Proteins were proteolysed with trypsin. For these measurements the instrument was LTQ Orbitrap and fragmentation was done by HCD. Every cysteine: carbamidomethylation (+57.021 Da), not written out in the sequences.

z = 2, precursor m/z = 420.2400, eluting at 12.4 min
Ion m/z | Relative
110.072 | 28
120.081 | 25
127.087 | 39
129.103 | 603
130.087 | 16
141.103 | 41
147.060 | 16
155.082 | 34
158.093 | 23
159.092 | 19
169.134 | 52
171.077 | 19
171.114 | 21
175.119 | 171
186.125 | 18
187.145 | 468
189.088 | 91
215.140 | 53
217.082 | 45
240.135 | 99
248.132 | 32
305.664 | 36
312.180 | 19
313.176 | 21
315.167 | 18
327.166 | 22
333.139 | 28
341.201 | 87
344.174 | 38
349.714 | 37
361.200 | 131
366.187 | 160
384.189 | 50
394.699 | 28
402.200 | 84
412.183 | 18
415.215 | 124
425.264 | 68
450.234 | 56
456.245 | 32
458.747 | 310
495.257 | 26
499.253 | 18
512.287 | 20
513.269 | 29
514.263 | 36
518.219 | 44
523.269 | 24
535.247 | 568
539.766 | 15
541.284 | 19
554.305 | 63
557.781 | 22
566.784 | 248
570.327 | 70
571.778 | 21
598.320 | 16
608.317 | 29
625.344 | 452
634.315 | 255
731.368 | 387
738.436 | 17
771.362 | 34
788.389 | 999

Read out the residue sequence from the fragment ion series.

Neutral precursor mass: 838.465 Da, from m/z 420.2400 at charge 2+.

y series, C-terminal residue first, counted from water plus a proton (19.018):
y1 175.119: +156.101 = R
y2 312.180: +137.061 = H
y3 425.264: +113.084 = L/I
y4 554.305: +129.041 = E
y5 625.344: +71.039 = A
y6 738.436: +113.092 = L/I
MH+ - last y ion: 101.04 = T

The b ions, taken from the N-terminus, build up from a proton (1.007):
b2 215.140: +214.133 = a gap that fits L/I + T (order open)
b4 415.215: +200.075 = a gap that fits A + E (order open)
From the last b ion up to MH+ less water: 406.25 = an open gap

TIAELHR, calculated mass 838.466 Da, is the peptide that was matched. Telling L from I takes more than these masses.

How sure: very high
Assignments:
mz,ion
175.119,y1
312.180,y2
425.264,y3
554.305,y4
625.344,y5
313.176,y5(2+)
738.436,y6
215.140,b2
415.215,b4
158.093,y1-17
608.317,y5-17
361.200,y6-17(2+)
187.145,a2
110.072,immonium H